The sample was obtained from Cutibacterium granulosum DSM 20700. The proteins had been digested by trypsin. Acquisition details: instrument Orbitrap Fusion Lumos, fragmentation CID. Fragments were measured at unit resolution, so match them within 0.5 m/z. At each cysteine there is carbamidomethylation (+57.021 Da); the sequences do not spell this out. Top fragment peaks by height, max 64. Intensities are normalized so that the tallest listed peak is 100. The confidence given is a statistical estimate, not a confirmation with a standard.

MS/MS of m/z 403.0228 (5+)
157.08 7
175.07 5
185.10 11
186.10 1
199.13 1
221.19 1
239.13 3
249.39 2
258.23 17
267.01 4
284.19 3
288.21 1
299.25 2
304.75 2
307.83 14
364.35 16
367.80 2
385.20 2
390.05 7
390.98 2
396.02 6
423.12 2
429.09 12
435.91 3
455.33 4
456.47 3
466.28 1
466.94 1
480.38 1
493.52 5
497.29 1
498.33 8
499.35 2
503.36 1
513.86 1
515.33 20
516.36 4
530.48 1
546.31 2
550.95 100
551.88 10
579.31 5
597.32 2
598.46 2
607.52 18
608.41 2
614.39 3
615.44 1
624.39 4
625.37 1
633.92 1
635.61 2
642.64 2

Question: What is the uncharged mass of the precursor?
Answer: 2010.078 Da, calculated as (m/z − 1.00728) × 5.

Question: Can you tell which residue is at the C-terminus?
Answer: That is arginine (R).

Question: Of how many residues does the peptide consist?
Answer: 18 residues.

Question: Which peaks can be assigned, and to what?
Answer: b10++ (550.95), y4 (515.33), b11++ (607.52), y4++ (258.23), y6++ (364.35), y5++ (307.83), b12+++ (429.09), y4-NH3 (498.33), y1 (175.07), y4 isotope (516.36), y5 (614.39), y5-NH3 (597.32), y4-NH3 isotope (499.35), y5 isotope (615.44)

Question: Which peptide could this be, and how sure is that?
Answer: RATHAYGLDDIAIVPSRR 99%

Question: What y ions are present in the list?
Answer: y1, y4, y5 and y6.

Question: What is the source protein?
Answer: Inosine 5-monophosphate dehydrogenase (H641_06233, U1F9W0), residues 9 to 26; number of other genes with the same peptide: 1.

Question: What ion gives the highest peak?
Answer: m/z: 550.95 | Ion: b10++ | Description: the first 10 residues (RATHAYGLDD), charge 2+